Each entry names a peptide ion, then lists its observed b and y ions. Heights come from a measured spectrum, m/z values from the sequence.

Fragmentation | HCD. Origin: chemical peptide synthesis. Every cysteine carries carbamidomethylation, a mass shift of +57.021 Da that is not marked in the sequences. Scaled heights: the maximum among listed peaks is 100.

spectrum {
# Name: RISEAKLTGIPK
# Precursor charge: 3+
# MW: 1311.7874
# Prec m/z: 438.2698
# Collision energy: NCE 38
147.1128   37 "y1"
244.1656   100 "y2"
270.1924   3 "b2"
357.2245   4 "b3"
357.2496   3 "y3"
399.7452   10 "b7²⁺"
414.2711   8 "y4"
478.7798   8 "b9²⁺"
486.2671   53 "b4"
515.3188   11 "y5"
557.3042   38 "b5"
628.4028   7 "y6"
685.3992   37 "b6"
798.4832   5 "b7"
956.5524   5 "b9"
956.5775   5 "y9"
}

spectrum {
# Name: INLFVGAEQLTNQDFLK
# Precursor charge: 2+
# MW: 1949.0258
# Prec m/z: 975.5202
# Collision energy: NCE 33
147.1128   6 "y1"
228.1343   100 "b2"
260.1969   6 "y2"
341.2183   64 "b3"
407.2653   8 "y3"
488.2867   13 "b4"
522.2922   10 "y4"
587.3552   6 "b5"
644.3766   1 "b6"
650.3508   7 "y5"
715.4138   2 "b7"
731.8804   1 "y13²⁺"
764.3937   14 "y6"
844.4564   1 "b8"
865.4414   25 "y7"
972.5149   2 "b9"
978.5255   14 "y8"
1106.5841   12 "y9"
1235.6266   16 "y10"
1306.6637   11 "y11"
1363.6852   59 "y12"
1462.7537   24 "y13"
1609.8220   8 "y14"
1722.9061   1 "y15"
}

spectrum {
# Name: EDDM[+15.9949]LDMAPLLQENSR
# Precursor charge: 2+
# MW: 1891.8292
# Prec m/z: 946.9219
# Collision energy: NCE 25
376.1939   2 "y3"
505.2365   9 "y4"
507.1392   3 "b4"
620.2232   6 "b5"
633.2951   17 "y5"
735.2502   7 "b6"
746.3792   10 "y6"
859.4632   2 "y7"
866.2906   8 "b7"
937.3278   20 "b8"
956.5160   100 "y8"
1027.5531   29 "y9"
1158.5936   12 "y10"
1273.6205   17 "y11"
1386.7046   2 "y12"
}

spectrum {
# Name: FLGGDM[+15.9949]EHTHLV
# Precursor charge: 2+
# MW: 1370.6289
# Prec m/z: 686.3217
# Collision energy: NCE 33
231.1703   15 "y2"
261.1598   46 "b2"
318.1812   7 "b3"
368.2292   15 "y3"
469.2769   13 "y4"
490.2296   5 "b5"
527.7347   8 "y9²⁺"
556.2455   36 "y10²⁺"
571.2402   14 "b10²⁺"
606.3358   15 "y5"
612.7875   20 "y11²⁺"
735.3784   7 "y6"
766.3076   3 "b7"
882.4138   8 "y7"
997.4407   5 "y8"
1004.4142   4 "b9"
1054.4623   10 "y9"
1111.4836   100 "y10"
1224.5677   6 "y11"
}